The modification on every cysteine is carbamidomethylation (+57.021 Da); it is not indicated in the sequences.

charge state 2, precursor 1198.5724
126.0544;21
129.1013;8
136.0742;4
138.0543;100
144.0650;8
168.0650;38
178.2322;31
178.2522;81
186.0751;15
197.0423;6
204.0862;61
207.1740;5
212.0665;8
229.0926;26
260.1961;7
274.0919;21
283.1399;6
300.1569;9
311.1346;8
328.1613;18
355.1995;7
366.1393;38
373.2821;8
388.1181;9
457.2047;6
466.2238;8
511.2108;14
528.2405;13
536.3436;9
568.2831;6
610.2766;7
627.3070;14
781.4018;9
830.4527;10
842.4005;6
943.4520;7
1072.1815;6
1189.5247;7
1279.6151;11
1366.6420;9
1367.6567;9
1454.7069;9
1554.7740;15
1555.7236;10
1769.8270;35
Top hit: NNVEAVSQTSSSSFQYMYLLK
Confidence: secure
Modified residues: none
Theoretical neutral mass: 2395.1366 Da
Precursor mass error: -2.6 ppm
Matched intensity: 30%
Bonds covered: 11 of 20
Termini: one end was not made by the enzyme
Residues whose order the peaks leave open: S7-Q8, S10-Q15, Y16-M17, L20-K21
Fragment matches:
129.1013 → y1-H2O
136.0742 → Imm-Y
212.0665 → b2-NH3
229.0926 → b2
260.1961 → y2
300.1569 → int. VEA
311.1346 → b3-NH3
328.1613 → b3
373.2821 → y3
457.2047 → b4
511.2108 → b5-NH3
528.2405 → b5
536.3436 → y4
610.2766 → b6-NH3
627.3070 → b6
830.4527 → y6
842.4005 → b8
943.4520 → b9
1554.7740 → y13
1769.8270 → y15

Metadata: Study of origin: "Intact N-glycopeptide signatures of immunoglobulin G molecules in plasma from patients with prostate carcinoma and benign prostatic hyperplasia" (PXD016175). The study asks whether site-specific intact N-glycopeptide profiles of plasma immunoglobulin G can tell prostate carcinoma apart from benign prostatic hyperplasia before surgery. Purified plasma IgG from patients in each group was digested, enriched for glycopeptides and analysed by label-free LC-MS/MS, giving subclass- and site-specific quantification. Sample details: organism: Homo sapiens; material: blood plasma, purified IgG; clinical group: prostate carcinoma; extract: HILIC N-glycopeptide enrichment. Peptides were produced with trypsin as the protease. Instrument = Orbitrap Fusion Lumos; fragmentation = HCD.